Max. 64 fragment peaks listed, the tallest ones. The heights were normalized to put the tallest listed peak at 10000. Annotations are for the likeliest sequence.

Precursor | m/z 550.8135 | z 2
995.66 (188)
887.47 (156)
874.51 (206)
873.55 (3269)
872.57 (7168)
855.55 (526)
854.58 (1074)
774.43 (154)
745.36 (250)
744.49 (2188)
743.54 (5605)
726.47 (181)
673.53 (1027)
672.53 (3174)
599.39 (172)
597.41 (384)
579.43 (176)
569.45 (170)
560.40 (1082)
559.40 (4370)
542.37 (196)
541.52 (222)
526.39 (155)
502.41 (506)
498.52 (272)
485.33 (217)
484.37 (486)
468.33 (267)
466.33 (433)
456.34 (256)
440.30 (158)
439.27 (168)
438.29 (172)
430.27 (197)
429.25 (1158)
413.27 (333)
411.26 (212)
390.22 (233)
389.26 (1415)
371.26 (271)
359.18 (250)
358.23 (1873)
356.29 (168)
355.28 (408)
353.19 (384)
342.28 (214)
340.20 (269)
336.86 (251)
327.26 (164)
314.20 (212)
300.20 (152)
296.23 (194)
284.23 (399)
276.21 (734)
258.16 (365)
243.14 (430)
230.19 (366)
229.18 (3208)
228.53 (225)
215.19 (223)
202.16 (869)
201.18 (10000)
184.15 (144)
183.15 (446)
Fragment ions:
mz,ion
201.18,a2
229.18,b2
258.16,y2-H2O
276.21,y2
336.86,y6(2+)
340.20,b3-H2O
358.23,b3
359.18,b3 iso1
371.26,y3-H2O
389.26,y3
390.22,y3 iso1
411.26,b4-H2O
429.25,b4
430.27,b4 iso1
502.41,y4
559.40,y5
560.40,y5 iso1
599.39,b6
672.53,y6
673.53,y6 iso1
743.54,y7
744.49,y7 iso1
854.58,y8-H2O
872.57,y8
873.55,y8 iso1
Call: DLEALGLLEK
Probability correct: 99%
Formula: C49H85N11O17; Precursor error: -0.0 ppm; Backbone bonds with an ion: 7 of 9; Order not shown by the fragments: D1-L2, E9-K10

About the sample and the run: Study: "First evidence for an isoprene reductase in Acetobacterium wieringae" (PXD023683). Conditions of this sample: organism: enrichment culture (Acetobacterium wieringae and Comamonas sp.); material: cells; medium: H2/bicarbonate minimal medium; treatment: no isoprene; time: 10 days. Proteins were proteolysed with trypsin. Setup: Orbitrap Fusion Lumos, HCD. The fragment scans are low resolution (about ±0.5 m/z).